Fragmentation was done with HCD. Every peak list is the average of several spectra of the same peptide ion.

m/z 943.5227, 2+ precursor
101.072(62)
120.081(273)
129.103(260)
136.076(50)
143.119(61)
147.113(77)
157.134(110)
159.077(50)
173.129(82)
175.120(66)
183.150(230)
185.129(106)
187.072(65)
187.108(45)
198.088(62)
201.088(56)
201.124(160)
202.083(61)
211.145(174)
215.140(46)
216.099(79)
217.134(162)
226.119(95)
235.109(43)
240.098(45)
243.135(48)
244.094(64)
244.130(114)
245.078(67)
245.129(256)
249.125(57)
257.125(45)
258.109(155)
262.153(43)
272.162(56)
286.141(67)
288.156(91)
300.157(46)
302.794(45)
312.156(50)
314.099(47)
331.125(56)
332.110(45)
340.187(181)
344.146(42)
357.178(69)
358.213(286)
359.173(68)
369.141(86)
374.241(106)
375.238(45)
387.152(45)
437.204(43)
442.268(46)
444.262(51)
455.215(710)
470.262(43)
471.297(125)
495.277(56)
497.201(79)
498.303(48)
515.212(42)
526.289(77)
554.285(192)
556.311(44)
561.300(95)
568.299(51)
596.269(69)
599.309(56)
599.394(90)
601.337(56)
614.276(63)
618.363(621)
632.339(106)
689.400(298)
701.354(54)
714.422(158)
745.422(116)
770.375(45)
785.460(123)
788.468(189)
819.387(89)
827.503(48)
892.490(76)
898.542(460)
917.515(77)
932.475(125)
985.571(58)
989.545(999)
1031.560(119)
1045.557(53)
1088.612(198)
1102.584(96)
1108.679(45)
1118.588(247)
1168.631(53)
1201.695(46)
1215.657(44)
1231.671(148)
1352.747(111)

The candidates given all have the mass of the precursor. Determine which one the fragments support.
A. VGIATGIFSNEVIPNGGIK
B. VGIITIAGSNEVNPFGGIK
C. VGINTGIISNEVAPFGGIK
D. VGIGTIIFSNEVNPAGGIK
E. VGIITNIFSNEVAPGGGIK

C, that is, VGINTGIISNEVAPFGGIK. b and y ions matched to peaks: 3 for A, 3 for B, 9 for C, 2 for D and 2 for E.

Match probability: 99%
Fragment annotation: imm F = 120.08 | a2 = 129.10 | y1 = 147.11 | internal-TGI = 272.16 | internal-EVA = 300.16 | internal-SNE = 331.13 | internal-PFGG = 359.17 | y4 = 374.24 | y4 iso1 = 375.24 | y6-NH3 = 601.34 | y6 = 618.36 | y7 = 689.40 | y8 = 788.47 | y9 = 917.52 | y10 = 1031.56 | y11 = 1118.59 | y12 = 1231.67